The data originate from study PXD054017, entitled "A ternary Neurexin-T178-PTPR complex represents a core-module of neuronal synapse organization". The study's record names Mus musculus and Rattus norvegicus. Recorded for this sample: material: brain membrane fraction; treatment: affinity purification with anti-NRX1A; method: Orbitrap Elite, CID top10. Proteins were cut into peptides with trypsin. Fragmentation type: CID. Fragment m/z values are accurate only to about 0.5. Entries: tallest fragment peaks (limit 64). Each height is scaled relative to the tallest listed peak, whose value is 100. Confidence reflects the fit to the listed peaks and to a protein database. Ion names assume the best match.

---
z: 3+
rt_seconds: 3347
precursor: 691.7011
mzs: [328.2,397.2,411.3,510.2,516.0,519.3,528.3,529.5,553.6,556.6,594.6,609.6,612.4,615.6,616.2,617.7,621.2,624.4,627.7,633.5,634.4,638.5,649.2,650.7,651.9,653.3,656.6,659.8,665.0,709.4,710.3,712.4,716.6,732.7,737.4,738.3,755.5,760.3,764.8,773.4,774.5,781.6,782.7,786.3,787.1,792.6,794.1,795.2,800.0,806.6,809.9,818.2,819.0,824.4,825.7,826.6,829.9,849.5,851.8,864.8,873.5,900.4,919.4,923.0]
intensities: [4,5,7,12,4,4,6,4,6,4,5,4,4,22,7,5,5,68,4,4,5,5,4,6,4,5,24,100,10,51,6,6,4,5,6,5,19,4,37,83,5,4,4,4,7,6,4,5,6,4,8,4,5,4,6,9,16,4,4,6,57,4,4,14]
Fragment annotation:
m/z 624.4: y10++
m/z 659.8: y11++
m/z 709.4: y12++
m/z 773.4: y13++
m/z 829.9: y14++
m/z 873.5: y15++
m/z 923.0: y16++
m/z 528.3: b5+
m/z 656.6: b6+
m/z 755.5: b7+
m/z 826.6: b8+
m/z 615.6: y10-H2O++
Ranked matches:
1. DIVSLQVAPLHPC[Propionamide]QQPTR | 0.70
Neutral mass: 2072.081 Da